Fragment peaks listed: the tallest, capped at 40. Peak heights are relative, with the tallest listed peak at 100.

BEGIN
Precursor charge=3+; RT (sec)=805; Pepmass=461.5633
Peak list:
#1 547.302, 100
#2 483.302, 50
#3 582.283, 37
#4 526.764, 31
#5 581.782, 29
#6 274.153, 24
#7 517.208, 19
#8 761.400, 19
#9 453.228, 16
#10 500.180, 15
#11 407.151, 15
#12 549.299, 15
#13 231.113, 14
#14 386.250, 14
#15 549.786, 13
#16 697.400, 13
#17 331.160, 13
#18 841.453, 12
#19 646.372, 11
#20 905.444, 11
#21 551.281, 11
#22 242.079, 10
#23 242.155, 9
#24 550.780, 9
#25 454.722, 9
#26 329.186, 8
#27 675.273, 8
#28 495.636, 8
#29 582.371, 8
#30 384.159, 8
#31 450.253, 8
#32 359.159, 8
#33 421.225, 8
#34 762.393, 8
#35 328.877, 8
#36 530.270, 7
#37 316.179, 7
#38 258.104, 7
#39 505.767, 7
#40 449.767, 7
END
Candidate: TTQFGSDVPM(ox)KR
Reliability: 0.99
Alternative assignments: nothing close
Modified residues: oxidation on M10
Monoisotopic mass: 1381.6660 Da
Mass error: +1.5 ppm
Share of listed intensity explained: 65%
Bonds covered: 6 of 11
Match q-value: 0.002
Residues the ladder does not order: T1-Q3, G5-S6, M10-R12
Peak assignments:
y4-CH4SO^2 242.16
y4^2 274.15
b3 331.16
y3-CH4SO 386.25
y3 450.25
y8^2 453.23
y4-CH4SO 483.30
y9^2 526.76
y4-NH3 530.27
y4 547.30
y10-H2O^2 581.78
y10-NH3^2 582.28
y5-CH4SO 582.37
y5 646.37
y6-CH4SO 697.40
y6 761.40
y8-CH4SO 841.45
y8 905.44

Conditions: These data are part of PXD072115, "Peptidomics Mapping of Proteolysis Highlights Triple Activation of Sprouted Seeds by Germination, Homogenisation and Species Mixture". Endogenous peptides loaded on EvoTips; EvoSep One 30 samples-per-day method on a C18 Endurance column (15 cm), 44 min gradient; timsTOF Pro positive mode with TIMS and PASEF data-dependent acquisition, m/z 100-1700. Source instrument: timsTOF Pro.